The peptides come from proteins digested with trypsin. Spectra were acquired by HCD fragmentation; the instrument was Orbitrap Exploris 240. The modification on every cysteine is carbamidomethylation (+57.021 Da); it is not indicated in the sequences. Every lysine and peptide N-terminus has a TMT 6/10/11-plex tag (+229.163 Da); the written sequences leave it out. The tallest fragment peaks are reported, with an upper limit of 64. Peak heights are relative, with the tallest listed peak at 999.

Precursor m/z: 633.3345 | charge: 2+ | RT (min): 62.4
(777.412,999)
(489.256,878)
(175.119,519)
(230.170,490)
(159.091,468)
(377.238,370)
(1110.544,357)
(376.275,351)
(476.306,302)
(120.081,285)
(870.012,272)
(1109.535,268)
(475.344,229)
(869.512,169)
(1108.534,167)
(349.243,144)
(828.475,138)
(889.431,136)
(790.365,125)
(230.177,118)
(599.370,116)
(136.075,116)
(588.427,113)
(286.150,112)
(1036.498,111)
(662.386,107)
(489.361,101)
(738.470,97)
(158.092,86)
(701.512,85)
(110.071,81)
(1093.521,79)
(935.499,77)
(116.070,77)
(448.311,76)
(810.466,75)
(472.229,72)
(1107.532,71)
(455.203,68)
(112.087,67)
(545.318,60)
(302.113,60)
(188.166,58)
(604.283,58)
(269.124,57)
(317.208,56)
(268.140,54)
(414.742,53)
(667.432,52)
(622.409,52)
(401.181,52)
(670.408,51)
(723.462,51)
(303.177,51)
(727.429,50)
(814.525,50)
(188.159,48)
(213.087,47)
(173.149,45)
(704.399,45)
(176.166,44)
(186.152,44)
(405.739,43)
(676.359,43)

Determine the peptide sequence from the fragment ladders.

With a charge of 2+, the precursor at m/z 633.3345 amounts to 1264.654 Da as a neutral molecule.

y series | from C-terminus | start H2O + H+ (19.018):
y1 175.119: +156.101 = R
y2 303.177: +128.058 = Q
y3 489.256: +186.079 = W
y4 604.283: +115.027 = D
y5 790.365: +186.082 = W
y6 889.431: +99.066 = V
Gap between the last y ion and the whole peptide (MH+): 376.23 = F with the terminal +229.16

With a proton (1.007) as the starting point, the b ladder from the N-terminus reads:
b1 377.238: +376.231 = F with the terminal +229.16
b2 476.306: +99.068 = V
b3 662.386: +186.080 = W
b4 777.412: +115.026 = D
From the last b ion to the whole peptide (MH+ - H2O): 470.24 = an open gap

FVWDWQR is the matched peptide, and its calculated mass is 1264.656 Da.

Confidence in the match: 0.99
Labelled peaks: immonium R-NH3 112.087; immonium F 120.081; y1-NH3 158.092; immonium W 159.091; y1 175.119; cleaved tag 230.170; y2-NH3 286.150; int WD 302.113; y2 303.177; a1 349.243; b1 377.238; int VWD 401.181; a2 448.311; y3-NH3 472.229; b2 476.306; y3 489.256; y4 604.283; b3 662.386; b4 777.412; y5 790.365; y6 889.431